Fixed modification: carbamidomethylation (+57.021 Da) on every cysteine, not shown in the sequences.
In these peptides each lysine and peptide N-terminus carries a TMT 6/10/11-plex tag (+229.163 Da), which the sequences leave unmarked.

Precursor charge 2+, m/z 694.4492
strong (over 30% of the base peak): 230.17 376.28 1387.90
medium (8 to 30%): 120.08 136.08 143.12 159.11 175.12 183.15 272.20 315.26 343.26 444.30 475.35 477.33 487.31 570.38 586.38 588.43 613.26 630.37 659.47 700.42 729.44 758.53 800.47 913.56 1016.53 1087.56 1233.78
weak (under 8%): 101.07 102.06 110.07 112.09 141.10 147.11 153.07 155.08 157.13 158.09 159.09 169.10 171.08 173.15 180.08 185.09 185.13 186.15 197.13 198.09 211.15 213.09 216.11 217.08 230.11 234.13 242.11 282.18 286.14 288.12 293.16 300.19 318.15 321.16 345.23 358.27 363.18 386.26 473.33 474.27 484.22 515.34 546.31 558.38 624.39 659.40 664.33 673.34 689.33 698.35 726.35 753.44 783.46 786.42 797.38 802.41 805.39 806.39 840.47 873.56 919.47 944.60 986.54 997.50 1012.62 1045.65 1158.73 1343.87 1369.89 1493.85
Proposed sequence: LTADVALVK
Certainty: high, 99%
Mods: only the fixed ones
Chemical formula: C58[13C]8H116N12[15N]2O17
Calculated mass: 1386.8852 Da
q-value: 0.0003
Observed mass: 1386.884 Da
Cleavage: one end was not made by the enzyme
Residues the ladder does not order: none
Peak identities:
230.17	whole tag
286.14	internal-ADV
288.12	internal-TAD
315.26	a1
343.26	b1
358.27	y1-H2O
376.28	y1
444.30	b2
475.35	y2
515.34	b3
588.43	y3
630.37	b4
659.47	y4
729.44	b5
758.53	y5
800.47	b6
873.56	y6
913.56	b7
944.60	y7
1012.62	b8
1045.65	y8
1387.90	parent

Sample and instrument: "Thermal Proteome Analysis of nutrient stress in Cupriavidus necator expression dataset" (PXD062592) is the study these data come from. Sampled organism(s): Cupriavidus necator H16. Experimental condition: strain: H16; material: cells. The digesting enzyme was trypsin. Analysis was carried out on Q Exactive. The peak lists were processed by MaxQuant, which moves fragments of known charge to their 1+ m/z.